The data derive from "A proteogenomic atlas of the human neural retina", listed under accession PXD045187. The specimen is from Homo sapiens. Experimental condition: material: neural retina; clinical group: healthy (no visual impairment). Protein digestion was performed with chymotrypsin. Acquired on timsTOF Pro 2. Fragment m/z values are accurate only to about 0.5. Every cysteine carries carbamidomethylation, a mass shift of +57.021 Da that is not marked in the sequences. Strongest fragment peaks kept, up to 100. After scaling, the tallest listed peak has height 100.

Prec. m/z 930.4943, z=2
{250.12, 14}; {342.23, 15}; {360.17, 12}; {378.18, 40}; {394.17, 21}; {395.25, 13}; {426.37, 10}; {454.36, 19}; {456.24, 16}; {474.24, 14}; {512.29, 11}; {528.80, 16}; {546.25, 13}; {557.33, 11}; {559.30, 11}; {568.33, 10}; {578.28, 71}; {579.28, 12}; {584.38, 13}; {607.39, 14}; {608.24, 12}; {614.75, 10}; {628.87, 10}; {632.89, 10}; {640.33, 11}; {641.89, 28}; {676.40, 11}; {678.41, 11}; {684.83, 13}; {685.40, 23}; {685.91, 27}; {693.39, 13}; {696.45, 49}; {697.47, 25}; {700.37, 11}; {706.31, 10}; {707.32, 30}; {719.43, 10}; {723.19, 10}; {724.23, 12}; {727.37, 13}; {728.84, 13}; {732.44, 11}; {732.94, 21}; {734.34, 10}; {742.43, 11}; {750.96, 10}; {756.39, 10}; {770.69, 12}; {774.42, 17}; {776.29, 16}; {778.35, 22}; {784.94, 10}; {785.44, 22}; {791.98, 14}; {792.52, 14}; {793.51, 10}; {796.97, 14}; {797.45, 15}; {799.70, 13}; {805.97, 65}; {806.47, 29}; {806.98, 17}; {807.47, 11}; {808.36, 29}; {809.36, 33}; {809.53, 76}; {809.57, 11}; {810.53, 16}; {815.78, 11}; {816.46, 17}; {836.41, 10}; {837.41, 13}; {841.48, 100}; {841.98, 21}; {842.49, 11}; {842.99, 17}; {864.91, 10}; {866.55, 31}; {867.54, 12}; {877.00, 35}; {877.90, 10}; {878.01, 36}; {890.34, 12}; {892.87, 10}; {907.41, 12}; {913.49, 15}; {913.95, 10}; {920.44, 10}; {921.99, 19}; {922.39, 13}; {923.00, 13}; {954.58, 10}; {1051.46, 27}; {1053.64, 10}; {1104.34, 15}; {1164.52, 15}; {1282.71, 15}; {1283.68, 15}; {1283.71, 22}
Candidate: LLKVNQIGSVTESIQAC (tentative); else LLKVNQIGSVTESLQAC (tentative)
Precursor neutral mass: 1858.974 Da
Labelled peaks, taking the likeliest candidate:
* 250.12 = y2
* 378.18 = y3
* 578.28 = y5
* 707.32 = y6
* 808.36 = y7
* 907.41 = y8
* 1051.46 = y10
* 1164.52 = y11
* 454.36 = b4
* 568.33 = b5
* 696.45 = b6
* 809.53 = b7
* 866.55 = b8
* 1282.71 = b12
* 805.97 = b15++
* 841.48 = b16++
* 360.17 = y3-H2O
* 474.24 = y4-NH3
* 678.41 = b6-H2O
* 792.52 = b7-NH3
* 426.37 = a4
* 579.28 = y5 13C
* 697.47 = b6 13C
* 867.54 = b8 13C
* 1283.68 = b12 13C